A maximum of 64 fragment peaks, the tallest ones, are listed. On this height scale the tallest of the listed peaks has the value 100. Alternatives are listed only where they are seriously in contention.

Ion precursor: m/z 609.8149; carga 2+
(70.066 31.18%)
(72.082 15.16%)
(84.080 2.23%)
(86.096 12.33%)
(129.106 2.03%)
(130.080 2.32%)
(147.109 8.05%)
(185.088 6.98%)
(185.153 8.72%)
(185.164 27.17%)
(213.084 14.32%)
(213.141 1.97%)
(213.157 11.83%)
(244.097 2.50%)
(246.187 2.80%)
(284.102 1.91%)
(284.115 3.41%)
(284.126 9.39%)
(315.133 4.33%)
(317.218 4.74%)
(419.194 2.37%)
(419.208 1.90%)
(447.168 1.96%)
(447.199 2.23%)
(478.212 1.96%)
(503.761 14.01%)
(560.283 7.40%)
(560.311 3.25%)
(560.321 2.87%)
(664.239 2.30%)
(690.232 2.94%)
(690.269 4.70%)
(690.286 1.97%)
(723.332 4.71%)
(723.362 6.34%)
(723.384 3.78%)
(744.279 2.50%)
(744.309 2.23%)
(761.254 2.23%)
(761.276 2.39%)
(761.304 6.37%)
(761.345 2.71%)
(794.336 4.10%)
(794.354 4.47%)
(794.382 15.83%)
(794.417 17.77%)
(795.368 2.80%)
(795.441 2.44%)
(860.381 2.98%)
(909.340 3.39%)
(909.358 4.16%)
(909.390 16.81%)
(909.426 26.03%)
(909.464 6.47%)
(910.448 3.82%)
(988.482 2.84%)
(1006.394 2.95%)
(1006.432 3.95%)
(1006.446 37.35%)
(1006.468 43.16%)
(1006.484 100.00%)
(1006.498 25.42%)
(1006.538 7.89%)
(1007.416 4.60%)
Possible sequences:
1. VLPDAYNEAVK, probability 0.99
PTMs: none
Theoretical neutral mass: 1217.6292 Da
Intensity explained: 56%
Backbone bonds with an ion: 9 of 10
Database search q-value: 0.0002
Species: Limosilactobacillus reuteri
Neutral mass: 1217.615 Da
Residues the ladder does not order: N7-E8
Ions assigned: 70.066 [P immonium], 72.082 [V immonium], 84.080 [K-NH3 immonium], 86.096 [L/I immonium], 147.109 [y(1)], 185.088 [internal PD-CO], 185.164 [a(2)], 213.084 [internal PD], 213.157 [b(2)], 244.097 [internal NE], 246.187 [y(2)], 284.126 [internal PDA], 315.133 [internal NEA], 317.218 [y(3)], 503.761 [y(9)++], 560.283 [y(10)++], 560.311 [y(5)], 690.269 [internal PDAYNE], 723.362 [y(6)], 794.417 [y(7)], 909.426 [y(8)], 988.482 [y(9)-H2O], 1006.484 [y(9)]

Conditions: Recorded for this sample: organism: Lactobacillus reuteri; strain: ATCC 23272; material: cell pellet; time: 60 h growth; medium: MRS broth, anaerobic. Proteins were digested with trypsin. Run on TripleTOF 5600.